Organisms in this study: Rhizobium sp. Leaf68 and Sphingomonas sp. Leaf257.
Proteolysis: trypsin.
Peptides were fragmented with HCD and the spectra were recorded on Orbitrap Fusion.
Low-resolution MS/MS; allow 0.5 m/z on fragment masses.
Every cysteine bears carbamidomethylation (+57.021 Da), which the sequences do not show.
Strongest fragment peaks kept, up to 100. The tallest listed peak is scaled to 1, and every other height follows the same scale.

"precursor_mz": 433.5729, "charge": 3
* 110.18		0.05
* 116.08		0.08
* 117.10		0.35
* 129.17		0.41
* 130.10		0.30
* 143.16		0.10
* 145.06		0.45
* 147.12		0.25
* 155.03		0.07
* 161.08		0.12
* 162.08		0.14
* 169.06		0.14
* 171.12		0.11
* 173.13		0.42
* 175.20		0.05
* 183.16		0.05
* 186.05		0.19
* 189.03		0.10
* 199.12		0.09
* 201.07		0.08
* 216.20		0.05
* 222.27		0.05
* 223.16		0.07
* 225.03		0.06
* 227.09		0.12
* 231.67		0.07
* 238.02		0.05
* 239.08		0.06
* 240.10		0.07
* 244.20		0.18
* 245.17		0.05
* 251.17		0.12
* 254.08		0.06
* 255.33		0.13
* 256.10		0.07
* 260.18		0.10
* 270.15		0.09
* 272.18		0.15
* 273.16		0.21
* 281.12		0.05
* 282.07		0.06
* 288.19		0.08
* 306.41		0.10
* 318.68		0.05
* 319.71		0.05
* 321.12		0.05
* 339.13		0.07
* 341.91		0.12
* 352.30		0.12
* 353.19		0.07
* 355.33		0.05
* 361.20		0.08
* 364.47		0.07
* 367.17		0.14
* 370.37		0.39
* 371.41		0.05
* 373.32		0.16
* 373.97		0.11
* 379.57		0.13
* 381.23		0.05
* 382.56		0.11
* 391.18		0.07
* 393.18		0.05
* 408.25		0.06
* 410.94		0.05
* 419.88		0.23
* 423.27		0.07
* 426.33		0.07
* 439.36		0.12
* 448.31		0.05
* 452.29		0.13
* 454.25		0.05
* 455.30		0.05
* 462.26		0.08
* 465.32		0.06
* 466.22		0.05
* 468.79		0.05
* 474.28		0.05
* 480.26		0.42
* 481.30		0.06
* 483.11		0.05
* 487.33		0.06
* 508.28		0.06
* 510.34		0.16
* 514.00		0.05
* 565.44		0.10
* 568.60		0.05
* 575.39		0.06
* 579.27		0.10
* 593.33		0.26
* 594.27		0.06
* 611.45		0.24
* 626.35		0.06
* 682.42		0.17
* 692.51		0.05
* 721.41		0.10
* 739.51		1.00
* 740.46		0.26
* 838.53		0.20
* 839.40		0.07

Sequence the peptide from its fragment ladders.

Taking the precursor at m/z 433.5729 with its charge of 3+, we get a neutral mass of 1297.697 Da.

Series: y; read from: C-terminus; start: water plus a proton (19.018):
y1 147.12: +128.10 = K/Q
y2 260.18: +113.06 = L/I
y3 373.32: +113.14 = L/I
y4 510.34: +137.02 = H
y5 611.45: +101.11 = T
y6 682.42: +70.97 = A
y7 739.51: +57.09 = G
y8 838.53: +99.02 = V
Gap between the last y ion and the whole peptide (MH+): 460.17 = residues left unassigned

The b ions, taken from the N-terminus, build up from a proton (1.007):
b2 145.06: +144.05 = a gap that may be G + S (this step gives no order)
b3 273.16: +128.10 = K/Q

Across the two ladders, b 273.16 to the complement of y 838.53: 188.02 = a gap that may be G + M, or S + T (this step gives no order)

Reading, N- to C-terminus: <gap 144.05>(K/Q)<gap 188.02>VGATHLL(K/Q) (unresolved stretches are given as masses). Each L may be isoleucine.

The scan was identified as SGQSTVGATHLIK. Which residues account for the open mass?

Gap 144.05 -> SG (144.053)
Gap 188.02 -> ST (188.080)
Whole peptide: calculated 1297.699 Da, measured 1297.697.

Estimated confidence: 0.99
Peaks accounted for: 147.12 y1, 260.18 y2, 373.32 y3, 510.34 y4, 611.45 y5, 306.41 y5^2, 682.42 y6, 341.91 y6^2, 739.51 y7, 370.37 y7^2, 838.53 y8, 419.88 y8^2, 514.00 y10^2, 145.06 b2, 273.16 b3, 129.17 y1-H2O, 355.33 y3-H2O, 117.10 a2, 110.18 Imm-H, 740.46 y7 iso1, 839.40 y8 iso1